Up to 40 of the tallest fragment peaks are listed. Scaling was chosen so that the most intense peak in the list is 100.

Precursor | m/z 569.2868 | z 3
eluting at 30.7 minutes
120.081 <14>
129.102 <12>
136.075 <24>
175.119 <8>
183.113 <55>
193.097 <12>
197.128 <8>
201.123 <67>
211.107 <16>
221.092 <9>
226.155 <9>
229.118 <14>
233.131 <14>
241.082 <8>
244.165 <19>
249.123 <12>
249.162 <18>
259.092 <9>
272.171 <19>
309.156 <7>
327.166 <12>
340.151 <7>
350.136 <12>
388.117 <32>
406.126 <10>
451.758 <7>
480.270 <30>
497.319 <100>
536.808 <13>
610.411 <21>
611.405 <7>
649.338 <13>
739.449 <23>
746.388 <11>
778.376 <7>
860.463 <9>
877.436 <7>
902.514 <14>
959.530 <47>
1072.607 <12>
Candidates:
1) EVEEM[+15.9949]IGYEIPKPR	near certain, 99%
Chemical formula: C75H120N18O25S
Calculated mass: 1704.8393 Da
Explained intensity: 72%
Cleavages seen: 9 of 13
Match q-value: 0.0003
Protein: Phosphoenolpyruvate-dependent phosphotransferase system (ptsP, P37177)
Taxon: Escherichia coli
Measured neutral mass: 1704.839 Da
Order taken from the database: E1-V2, E3-M5, P11-K12
Assignments:
120.081 <14> <unknown>
129.102 <12> <unknown>
136.075 <24> <Imm-Y>
175.119 <8> <y1>
183.113 <55> <unknown>
193.097 <12> <internal-GY-CO>
197.128 <8> <unknown>
201.123 <67> <a2>
211.107 <16> <b2-H2O>
221.092 <9> <internal-GY>
226.155 <9> <internal-PK>
229.118 <14> <b2>
233.131 <14> <unknown>
241.082 <8> <internal-EE-H2O>
244.165 <19> <unknown>
249.123 <12> <unknown>
249.162 <18> <y4++>
259.092 <9> <internal-EE>
272.171 <19> <y2>
309.156 <7> <unknown>
327.166 <12> <unknown>
340.151 <7> <b3-H2O>
350.136 <12> <internal-GYE>
388.117 <32> <internal-EEM[+15.9949]-H2O>
406.126 <10> <internal-EEM[+15.9949]>
451.758 <7> <y7++>
480.270 <30> <y8++>
497.319 <100> <y4>
536.808 <13> <y9++>
610.411 <21> <y5>
611.405 <7> <unknown>
649.338 <13> <unknown>
739.449 <23> <y6>
746.388 <11> <unknown>
778.376 <7> <unknown>
860.463 <9> <unknown>
877.436 <7> <unknown>
902.514 <14> <y7>
959.530 <47> <y8>
1072.607 <12> <y9>

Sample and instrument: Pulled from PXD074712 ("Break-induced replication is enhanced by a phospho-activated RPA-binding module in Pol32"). Organisms in this study: Escherichia coli and Saccharomyces cerevisiae. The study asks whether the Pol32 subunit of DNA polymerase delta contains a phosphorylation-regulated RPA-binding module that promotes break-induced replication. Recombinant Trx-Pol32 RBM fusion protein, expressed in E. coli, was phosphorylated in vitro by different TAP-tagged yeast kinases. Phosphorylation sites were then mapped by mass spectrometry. The sample: material: recombinant Trx-Pol32 RBM (aa 248-264) fusion protein expressed in E. coli; treatment: in vitro kinase reaction with TAP-tagged Cdc7. Enzyme used for proteolysis: trypsin. Instrument: Orbitrap Exploris 480 (fragmentation by HCD).